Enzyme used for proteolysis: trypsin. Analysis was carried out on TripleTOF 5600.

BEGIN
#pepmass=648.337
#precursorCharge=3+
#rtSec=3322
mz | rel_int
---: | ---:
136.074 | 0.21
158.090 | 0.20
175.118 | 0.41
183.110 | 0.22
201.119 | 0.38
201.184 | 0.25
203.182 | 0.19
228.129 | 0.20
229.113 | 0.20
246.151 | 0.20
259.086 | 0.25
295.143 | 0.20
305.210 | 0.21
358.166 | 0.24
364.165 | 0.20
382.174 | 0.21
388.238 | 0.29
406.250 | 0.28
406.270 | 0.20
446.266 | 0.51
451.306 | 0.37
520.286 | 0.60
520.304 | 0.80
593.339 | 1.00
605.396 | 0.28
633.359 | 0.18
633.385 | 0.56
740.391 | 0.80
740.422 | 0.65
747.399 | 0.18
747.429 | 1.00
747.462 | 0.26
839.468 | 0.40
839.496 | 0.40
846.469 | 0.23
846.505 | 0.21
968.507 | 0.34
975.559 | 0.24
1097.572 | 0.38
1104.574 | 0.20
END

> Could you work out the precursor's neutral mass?
That works out to 1941.989 Da: (m/z − 1.00728) × 3.

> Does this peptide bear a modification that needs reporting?
Yes, specifically an iTRAQ 8-plex tag on the N-terminus.

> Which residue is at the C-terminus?
Arginine, i.e. R.

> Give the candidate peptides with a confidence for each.
- [+304.2054]-TNLNVEEVFFSIAR, 99%

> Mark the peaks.
* 175.12 = y1
* 246.15 = y2
* 446.27 = y4
* 593.34 = y5
* 740.42 = y6
* 839.47 = y7
* 968.51 = y8
* 1097.57 = y9
* 406.27 = b1
* 520.30 = b2
* 633.39 = b3
* 747.43 = b4
* 846.51 = b5
* 975.56 = b6
* 1104.57 = b7
* 158.09 = y1-NH3
* 605.40 = a3
* 183.11 = SI-H2O internal
* 201.12 = SI internal
* 228.13 = NL internal
* 229.11 = VE internal
* 295.14 = FF internal
* 358.17 = VEE internal
* 364.17 = FFS-H2O internal
* 382.17 = FFS internal
* 305.21 = whole tag

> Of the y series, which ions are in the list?
y1, y2, y4, y5, y6, y7, y8 and y9.

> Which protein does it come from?
Ras-related protein (Ahy_B06g082010, A0A444YMM6), residues 226 to 239 (not unique: other genes encoding it, 2).

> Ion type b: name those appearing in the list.
b1, b2, b3, b4, b5, b6 and b7.